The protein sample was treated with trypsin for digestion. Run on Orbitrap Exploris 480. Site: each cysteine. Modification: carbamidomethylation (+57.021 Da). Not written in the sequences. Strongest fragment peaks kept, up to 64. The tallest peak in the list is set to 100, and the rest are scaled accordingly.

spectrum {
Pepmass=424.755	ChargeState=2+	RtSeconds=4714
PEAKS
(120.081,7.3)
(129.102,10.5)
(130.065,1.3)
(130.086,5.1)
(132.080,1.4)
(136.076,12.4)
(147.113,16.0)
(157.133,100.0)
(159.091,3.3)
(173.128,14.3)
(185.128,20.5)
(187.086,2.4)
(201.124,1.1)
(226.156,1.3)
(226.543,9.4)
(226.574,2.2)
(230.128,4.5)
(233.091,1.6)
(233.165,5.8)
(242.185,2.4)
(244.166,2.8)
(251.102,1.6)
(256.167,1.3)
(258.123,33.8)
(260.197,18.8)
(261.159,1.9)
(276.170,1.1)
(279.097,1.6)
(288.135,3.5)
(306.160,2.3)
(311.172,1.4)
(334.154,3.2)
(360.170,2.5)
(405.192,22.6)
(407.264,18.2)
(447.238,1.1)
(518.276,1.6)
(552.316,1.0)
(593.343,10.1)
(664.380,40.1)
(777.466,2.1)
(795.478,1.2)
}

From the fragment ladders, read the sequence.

Converting the precursor at m/z 424.755 (2+) to neutral mass gives 847.495 Da.

y series, C-terminal residue first, counted from water plus a proton (19.018):
y1 147.113: +128.095 = K
y2 260.197: +113.084 = L/I
y3 407.264: +147.067 = F
y4 593.343: +186.079 = W
y5 664.380: +71.037 = A
y6 777.466: +113.086 = L/I
From the final y ion to the whole peptide (MH+): 71.04 = A

b series, read from the N-terminus, starting from a proton (1.007):
b2 185.128: +184.121 = a mass that would fit A + L/I
b3 256.167: +71.039 = A

The spectrum is assigned to AIAWFLK, calculated mass 847.496 Da. Note that the steps do not separate L from I.

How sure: confident
What each peak is: 157.13 is a2, 664.38 is y5, 258.12 is internal AW, 405.19 is internal AWF, 185.13 is b2, 260.20 is y2, 407.26 is y3, 147.11 is y1, 129.10 is y1-H2O, 593.34 is y4, 120.08 is immonium F, 233.17 is internal FL-CO, 130.09 is y1-NH3, 230.13 is internal AW-CO, 159.09 is immonium W, 334.15 is internal WF, 242.19 is y2-H2O, 306.16 is internal WF-CO, 777.47 is y6, 261.16 is internal FL, 518.28 is internal IAWF, 256.17 is b3, 447.24 is internal WFL